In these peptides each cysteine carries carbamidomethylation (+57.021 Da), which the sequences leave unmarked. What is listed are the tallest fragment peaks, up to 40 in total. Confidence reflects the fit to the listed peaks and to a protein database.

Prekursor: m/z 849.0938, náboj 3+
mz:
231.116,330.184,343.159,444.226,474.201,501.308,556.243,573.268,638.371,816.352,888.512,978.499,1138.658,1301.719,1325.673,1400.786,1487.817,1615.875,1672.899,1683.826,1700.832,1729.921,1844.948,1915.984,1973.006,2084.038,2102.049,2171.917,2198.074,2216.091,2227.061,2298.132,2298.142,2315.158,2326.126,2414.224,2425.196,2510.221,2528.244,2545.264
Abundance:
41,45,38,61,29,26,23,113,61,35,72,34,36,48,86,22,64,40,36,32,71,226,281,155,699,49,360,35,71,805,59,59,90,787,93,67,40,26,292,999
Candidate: MVVNEGADGGQSVYHIHLHVLGGR (confident)
Species: Mus musculus
Measured neutral mass: 2544.260 Da
Order taken from the database: H15-I16, H17-L18, V20-R24
Peaks accounted for: 2545.264 precursor | 2216.091 y21 | 2315.158 y22 | 1973.006 y19 | 2102.049 y20 | 1844.948 y17 | 1729.921 y16 | 1915.984 y18 | 573.268 b5 | 2298.142 y22-NH3 | 888.512 y8 | 2198.074 y21-H2O | 2414.224 y23 | 1487.817 y13 | 638.371 y6 | 444.226 b4 | 2084.038 y20-H2O | 1301.719 y11 | 330.184 b3 | 231.116 b2 | 1615.875 y14 | 343.159 internal VNE | 1138.658 y10 | 1672.899 y15 | 816.352 b8 | 978.499 y19-NH3 2+ | 501.308 y5 | 556.243 b5-NH3 | 1400.786 y12

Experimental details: Sample source (organism): Mus musculus. Sample details: treatment: proximity-dependent biotinylation of Lima1 interactors; extract: anti-biotin antibody enrichment of biotinylated peptides. The peptides come from proteins digested with trypsin. Instrument used: timsTOF Pro. The software merged each recognised isotope cluster into one peak at charge 1.